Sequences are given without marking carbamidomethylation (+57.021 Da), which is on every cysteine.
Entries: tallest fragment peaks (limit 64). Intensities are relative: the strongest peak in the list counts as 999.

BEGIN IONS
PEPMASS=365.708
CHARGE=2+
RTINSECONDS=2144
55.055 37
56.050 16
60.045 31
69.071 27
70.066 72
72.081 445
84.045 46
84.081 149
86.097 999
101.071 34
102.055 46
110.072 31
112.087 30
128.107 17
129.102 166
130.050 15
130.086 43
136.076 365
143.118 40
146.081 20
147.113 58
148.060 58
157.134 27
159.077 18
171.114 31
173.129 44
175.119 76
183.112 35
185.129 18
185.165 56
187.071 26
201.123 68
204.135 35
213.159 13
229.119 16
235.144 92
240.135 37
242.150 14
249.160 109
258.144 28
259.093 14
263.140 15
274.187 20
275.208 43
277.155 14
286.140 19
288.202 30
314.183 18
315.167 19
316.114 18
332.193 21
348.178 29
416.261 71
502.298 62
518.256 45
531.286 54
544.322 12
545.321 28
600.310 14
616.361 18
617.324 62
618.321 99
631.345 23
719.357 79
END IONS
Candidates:
- LDGLQGK [confident, 99%]
Mods: none | Elemental formula: C31H55N9O11 | Calculated mass: 729.4021 Da | Intensity explained: 43% | Source protein: Trafficking protein particle complex subunit 12 (Trappc12, Q8K2L8) | Protein positions: 675-681 | Species: Mus musculus | Residues the ladder does not order: none
Peak assignments:
- y_1, 147.113
- y_2, 204.135
- y_3, 332.193
- y_5, 502.298
- y_6, 617.324
- b_2, 229.119
- b_3, 286.140
- y_1-18, 129.102
- y_1-17, 130.086
- y_3-18, 314.183
- y_3-17, 315.167
- a_2, 201.123
- a_3, 258.144
- Q-17 immonium, 84.045
- K-17 immonium, 84.081
- L/I immonium, 86.097
- Q immonium, 101.071

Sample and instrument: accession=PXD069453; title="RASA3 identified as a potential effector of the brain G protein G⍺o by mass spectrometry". Derived from Mus musculus. Sample conditions: material: whole brain lysate immunoprecipitate; treatment: control IgG IP; extract: gel plug in-gel tryptic digest. The protease here was trypsin. Instrument used: Q Exactive Plus.